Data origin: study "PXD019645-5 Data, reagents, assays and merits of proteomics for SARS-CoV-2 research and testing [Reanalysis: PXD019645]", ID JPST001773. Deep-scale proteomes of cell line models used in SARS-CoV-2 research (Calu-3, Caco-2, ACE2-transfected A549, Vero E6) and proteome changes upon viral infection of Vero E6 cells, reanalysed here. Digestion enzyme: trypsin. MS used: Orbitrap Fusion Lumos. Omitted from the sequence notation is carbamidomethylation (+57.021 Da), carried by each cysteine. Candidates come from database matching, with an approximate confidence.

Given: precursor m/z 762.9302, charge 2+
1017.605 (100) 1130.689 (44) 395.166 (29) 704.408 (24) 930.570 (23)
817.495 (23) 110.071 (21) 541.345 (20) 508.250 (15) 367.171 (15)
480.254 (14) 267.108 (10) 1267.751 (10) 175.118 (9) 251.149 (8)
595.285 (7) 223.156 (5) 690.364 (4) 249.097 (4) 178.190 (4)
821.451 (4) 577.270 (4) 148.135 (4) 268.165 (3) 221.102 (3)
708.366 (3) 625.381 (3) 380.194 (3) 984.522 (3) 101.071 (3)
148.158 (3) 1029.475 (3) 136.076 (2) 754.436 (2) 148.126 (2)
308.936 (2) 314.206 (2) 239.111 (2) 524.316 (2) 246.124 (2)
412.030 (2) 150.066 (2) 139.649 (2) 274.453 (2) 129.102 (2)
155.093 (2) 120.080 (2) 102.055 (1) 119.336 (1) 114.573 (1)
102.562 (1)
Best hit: GAEHLSLLYPVAVR (0.99)
Chemical formula: C70H113N19O19 | Calculated monoisotopic mass: 1523.8460 Da | Precursor mass error: -0.1 ppm | Explained intensity: 91% | Cleavages seen: 8 of 13 | Order not shown by the fragments: G1-E3, P10-V13
Peak identities:
1017.605 (100)(y9) 1130.689 (44)(y10) 395.166 (29)(b4) 704.408 (24)(y6) 930.570 (23)(y8)
817.495 (23)(y7) 110.071 (21)(H immonium) 541.345 (20)(y5) 508.250 (15)(b5) 367.171 (15)(a4)
480.254 (14)(a5) 267.108 (10)(internal EH) 1267.751 (10)(y11) 175.118 (9)(y1) 251.149 (8)(internal HL)
595.285 (7)(b6) 223.156 (5)(internal HL-CO) 690.364 (4)(b7-H2O) 249.097 (4)(internal EH-H2O) 178.190 (4)(none)
821.451 (4)(b8) 577.270 (4)(b6-H2O) 148.135 (4)(none) 268.165 (3)(internal PVA) 221.102 (3)(none)
708.366 (3)(b7) 625.381 (3)(y11-H2O++) 380.194 (3)(internal EHL) 984.522 (3)(b9) 101.071 (3)(a2)
148.158 (3)(none) 1029.475 (3)(none) 136.076 (2)(Y immonium) 754.436 (2)(none) 148.126 (2)(none)
308.936 (2)(none) 314.206 (2)(internal LSL) 239.111 (2)(none) 524.316 (2)(y5-NH3) 246.124 (2)(none)
412.030 (2)(none) 150.066 (2)(none) 139.649 (2)(none) 274.453 (2)(none) 129.102 (2)(none)
155.093 (2)(none) 120.080 (2)(none) 102.055 (1)(E immonium) 119.336 (1)(none) 114.573 (1)(none)
102.562 (1)(none)